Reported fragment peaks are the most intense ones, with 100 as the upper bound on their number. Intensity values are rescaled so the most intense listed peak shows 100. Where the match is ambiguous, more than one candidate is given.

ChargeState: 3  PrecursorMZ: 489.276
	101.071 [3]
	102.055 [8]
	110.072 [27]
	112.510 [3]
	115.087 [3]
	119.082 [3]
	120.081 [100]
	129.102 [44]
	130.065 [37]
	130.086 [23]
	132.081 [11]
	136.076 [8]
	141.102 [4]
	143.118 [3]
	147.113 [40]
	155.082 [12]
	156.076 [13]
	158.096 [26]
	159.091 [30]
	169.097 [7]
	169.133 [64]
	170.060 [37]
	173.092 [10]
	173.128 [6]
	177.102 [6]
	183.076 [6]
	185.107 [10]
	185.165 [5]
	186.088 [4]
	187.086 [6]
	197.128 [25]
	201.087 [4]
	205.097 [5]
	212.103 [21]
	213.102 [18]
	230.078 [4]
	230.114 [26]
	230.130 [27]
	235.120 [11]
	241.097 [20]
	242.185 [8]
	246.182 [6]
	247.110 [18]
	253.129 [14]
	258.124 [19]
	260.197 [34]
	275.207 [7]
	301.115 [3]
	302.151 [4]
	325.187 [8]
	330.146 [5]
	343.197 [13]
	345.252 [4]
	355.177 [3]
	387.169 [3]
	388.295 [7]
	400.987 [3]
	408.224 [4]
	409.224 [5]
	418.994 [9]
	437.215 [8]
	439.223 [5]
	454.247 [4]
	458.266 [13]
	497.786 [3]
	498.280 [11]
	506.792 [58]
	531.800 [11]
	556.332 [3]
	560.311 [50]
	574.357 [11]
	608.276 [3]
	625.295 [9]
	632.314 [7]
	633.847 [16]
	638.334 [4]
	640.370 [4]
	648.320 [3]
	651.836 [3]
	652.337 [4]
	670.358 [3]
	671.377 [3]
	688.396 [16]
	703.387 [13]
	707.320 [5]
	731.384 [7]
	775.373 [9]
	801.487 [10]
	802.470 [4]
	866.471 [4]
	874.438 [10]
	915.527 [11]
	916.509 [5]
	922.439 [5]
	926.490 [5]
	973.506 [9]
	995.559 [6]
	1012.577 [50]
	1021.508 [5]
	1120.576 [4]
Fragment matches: y9(2+) at 506.792; y9 at 1012.577; y1-H2O at 129.102; y1 at 147.113; immonium W at 159.091; a2 at 230.130; y1-NH3 at 130.086; b2 at 258.124; y6 at 688.396; y8(2+) at 458.266; y9-NH3(2+) at 498.280; y5 at 574.357; y8 at 915.527; y7 at 801.487; internal PNLNAD at 625.295; internal PNL at 325.187; y3 at 388.295; y2 at 275.207; y9-NH3 at 995.559; internal PVPN at 408.224; b12-NH3(2+) M+1 at 652.337; b4 at 454.247; y12(2+) at 640.370; b6-NH3 at 648.320; b12-NH3(2+) at 651.836; y9-H2O(2+) at 497.786; y6-NH3 at 671.377; internal NAD at 301.115; b3 at 355.177; y10(2+) at 556.332
Call: WAPVPNLNADLKK [99%]
Chemical formula: C68H108N18O18
Calculated monoisotopic mass: 1464.8089 Da
Intensity explained: 33%
Cleavages seen: 11 of 12
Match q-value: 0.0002
Source protein: Protein transport protein Sec24B (SEC24B, O95487)
Observed mass: 1464.806 Da

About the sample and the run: The analysed material came from Homo sapiens. The protease here was trypsin. MS2 fragmentation method: HCD.